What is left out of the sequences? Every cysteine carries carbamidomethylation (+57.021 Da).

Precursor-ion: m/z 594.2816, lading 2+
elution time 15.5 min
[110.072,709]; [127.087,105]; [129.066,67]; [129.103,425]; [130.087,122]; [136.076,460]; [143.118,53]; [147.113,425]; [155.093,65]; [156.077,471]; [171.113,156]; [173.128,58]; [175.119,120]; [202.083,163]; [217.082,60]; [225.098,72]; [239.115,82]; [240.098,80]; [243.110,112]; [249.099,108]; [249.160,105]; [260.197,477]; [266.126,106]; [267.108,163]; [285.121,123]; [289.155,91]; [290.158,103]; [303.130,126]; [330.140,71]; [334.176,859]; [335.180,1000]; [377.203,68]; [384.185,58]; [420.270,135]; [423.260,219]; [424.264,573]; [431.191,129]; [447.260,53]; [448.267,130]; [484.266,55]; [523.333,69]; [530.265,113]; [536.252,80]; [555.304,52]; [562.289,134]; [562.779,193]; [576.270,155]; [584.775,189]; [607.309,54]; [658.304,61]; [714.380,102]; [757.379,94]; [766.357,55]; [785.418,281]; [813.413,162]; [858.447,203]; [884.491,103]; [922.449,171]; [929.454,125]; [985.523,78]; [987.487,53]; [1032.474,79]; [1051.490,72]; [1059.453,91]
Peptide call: KGEDEVVTSSH, probability 90%
Modified residues: none
Chemical formula: C48H78N14O21
Calculated monoisotopic mass: 1186.5466 Da
Precursor mass error: +1.7 ppm
Backbone bonds with an ion: 6 of 10
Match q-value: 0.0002
Protein: Titin (TTN, Q8WZ42)
Protein positions: 19861-19871
Taxon: Homo sapiens
Termini: one end was not made by the enzyme
Order not fixed by the main ion series: G2-V6
Annotation:
[110.072,709] (imm(H)); [127.087,105] (?); [129.066,67] (?); [129.103,425] (?); [130.087,122] (?); [136.076,460] (?); [143.118,53] (?); [147.113,425] (?); [155.093,65] (?); [156.077,471] (y1+); [171.113,156] (?); [173.128,58] (?); [175.119,120] (?); [202.083,163] (?); [217.082,60] (?); [225.098,72] (y2-H2O+); [239.115,82] (?); [240.098,80] (?); [243.110,112] (y2+); [249.099,108] (?); [249.160,105] (?); [260.197,477] (?); [266.126,106] (?); [267.108,163] (?); [285.121,123] (?); [289.155,91] (?); [290.158,103] (?); [303.130,126] (?); [330.140,71] (y3+); [334.176,859] (?); [335.180,1000] (?); [377.203,68] (?); [384.185,58] (?); [420.270,135] (?); [423.260,219] (?); [424.264,573] (?); [431.191,129] (y4+); [447.260,53] (?); [448.267,130] (?); [484.266,55] (?); [523.333,69] (?); [530.265,113] (y5+); [536.252,80] (?); [555.304,52] (?); [562.289,134] (?); [562.779,193] (?); [576.270,155] (?); [584.775,189] (?); [607.309,54] (?); [658.304,61] (b6+); [714.380,102] (?); [757.379,94] (b7+); [766.357,55] (?); [785.418,281] (?); [813.413,162] (?); [858.447,203] (?); [884.491,103] (?); [922.449,171] (?); [929.454,125] (?); [985.523,78] (?); [987.487,53] (?); [1032.474,79] (b10+); [1051.490,72] (?); [1059.453,91] (y10+)

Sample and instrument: organism=Homo sapiens. Sample details: run type: pooled QC; method: Q Exactive HF-X, label-free data-dependent acquisition, unfractionated. The proteins underwent trypsin digestion. Fragment ions were generated by HCD.